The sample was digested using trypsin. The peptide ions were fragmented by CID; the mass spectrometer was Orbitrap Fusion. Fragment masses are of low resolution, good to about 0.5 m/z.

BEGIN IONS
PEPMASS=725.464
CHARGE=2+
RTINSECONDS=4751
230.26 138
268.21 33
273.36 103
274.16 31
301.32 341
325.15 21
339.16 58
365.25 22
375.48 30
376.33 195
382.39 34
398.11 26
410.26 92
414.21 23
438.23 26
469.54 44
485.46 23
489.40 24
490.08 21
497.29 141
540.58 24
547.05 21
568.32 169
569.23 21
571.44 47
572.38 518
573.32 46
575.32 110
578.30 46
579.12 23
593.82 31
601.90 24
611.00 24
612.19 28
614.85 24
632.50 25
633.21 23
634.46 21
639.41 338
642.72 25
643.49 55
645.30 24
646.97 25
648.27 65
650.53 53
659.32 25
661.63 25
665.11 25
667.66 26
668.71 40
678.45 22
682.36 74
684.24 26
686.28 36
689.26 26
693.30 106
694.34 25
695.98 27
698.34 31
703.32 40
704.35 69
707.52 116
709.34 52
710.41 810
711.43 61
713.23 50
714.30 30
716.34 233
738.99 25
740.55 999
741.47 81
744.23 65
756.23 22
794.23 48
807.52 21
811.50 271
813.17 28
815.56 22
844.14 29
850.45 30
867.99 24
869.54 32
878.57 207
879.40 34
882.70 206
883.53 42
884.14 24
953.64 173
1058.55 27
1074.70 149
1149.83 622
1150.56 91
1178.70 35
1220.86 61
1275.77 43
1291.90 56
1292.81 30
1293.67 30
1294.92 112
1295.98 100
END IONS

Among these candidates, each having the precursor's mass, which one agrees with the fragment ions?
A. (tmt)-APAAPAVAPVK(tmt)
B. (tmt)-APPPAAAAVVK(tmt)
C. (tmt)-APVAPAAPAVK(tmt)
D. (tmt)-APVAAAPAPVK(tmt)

Which one? D, (tmt)-APVAAAPAPVK(tmt). Matched b and y ions per candidate: 13 for A, 8 for B, 14 for C and 18 for D.

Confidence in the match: 99%
Matched peaks: y5 740.55 | b6 710.41 | y10 1149.83 | y3 572.38 | b1 301.32 | b5 639.41 | y6 811.50 | precursor-H2O(2+) 716.34 | b8 878.57 | y7 882.70 | y1 376.33 | y8 953.64 | b4 568.32 | b10 1074.70 | b3 497.29 | y10(2+) 575.32 | a1 273.36 | y5 isotope 741.47 | b6 isotope 711.43 | y4 643.49 | y3 isotope 573.32 | y7 isotope 883.53 | b8 isotope 879.40 | b7 807.52 | b4 isotope 569.23